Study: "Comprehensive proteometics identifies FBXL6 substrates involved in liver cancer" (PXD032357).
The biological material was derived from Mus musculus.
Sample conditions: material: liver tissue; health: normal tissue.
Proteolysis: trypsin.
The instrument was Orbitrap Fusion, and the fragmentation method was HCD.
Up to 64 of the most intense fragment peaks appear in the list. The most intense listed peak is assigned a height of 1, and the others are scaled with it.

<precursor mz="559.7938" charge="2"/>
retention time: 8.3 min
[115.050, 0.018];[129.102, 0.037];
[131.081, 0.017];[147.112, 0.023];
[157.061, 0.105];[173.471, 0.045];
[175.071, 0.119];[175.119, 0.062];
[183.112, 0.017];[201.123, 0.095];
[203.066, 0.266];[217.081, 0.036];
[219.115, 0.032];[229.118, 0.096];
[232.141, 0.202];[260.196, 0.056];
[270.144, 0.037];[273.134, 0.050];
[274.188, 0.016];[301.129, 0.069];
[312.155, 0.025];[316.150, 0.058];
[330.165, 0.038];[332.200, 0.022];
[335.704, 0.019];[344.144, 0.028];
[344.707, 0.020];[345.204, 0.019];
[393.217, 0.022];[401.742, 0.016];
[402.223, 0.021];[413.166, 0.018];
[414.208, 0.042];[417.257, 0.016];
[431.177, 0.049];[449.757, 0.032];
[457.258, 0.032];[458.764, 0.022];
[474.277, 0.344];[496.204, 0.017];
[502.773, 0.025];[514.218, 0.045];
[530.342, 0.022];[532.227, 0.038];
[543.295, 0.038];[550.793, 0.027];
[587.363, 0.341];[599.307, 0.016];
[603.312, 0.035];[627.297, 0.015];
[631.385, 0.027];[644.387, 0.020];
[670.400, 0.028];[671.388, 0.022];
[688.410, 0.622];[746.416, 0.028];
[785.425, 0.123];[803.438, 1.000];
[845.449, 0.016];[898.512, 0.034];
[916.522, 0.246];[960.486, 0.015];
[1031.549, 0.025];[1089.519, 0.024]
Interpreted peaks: 175.119 is y1, 232.141 is y2, 474.277 is y3, 587.363 is y4, 688.410 is y5, 344.707 is y5^2+, 803.438 is y6, 402.223 is y6^2+, 916.522 is y7, 458.764 is y7^2+, 1031.549 is y8, 203.066 is b2, 316.150 is b3, 431.177 is b4, 532.227 is b5, 670.400 is y5-H2O, 671.388 is y5-NH3, 335.704 is y5-H2O^2+, 785.425 is y6-H2O, 393.217 is y6-H2O^2+, 898.512 is y7-H2O, 449.757 is y7-H2O^2+, 413.166 is b4-H2O, 514.218 is b5-H2O, 627.297 is b6-H2O, 175.071 is a2, 550.793 is precursor-H2O^2+, 201.123 is DL-CO internal, 217.081 is DT internal, 229.118 is DL internal, 312.155 is LDT-H2O internal, 330.165 is LDT internal, 344.144 is DLD internal
Sequences that fit:
#1 SDLDTLK(+114.04)GR (confident, 99%)
Elemental formula: C45H79N15O18; Calculated monoisotopic mass: 1117.5728 Da; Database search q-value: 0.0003; Protein match: Triokinase/FMN cyclase (Tkfc, Q8VC30); Observed mass: 1117.573 Da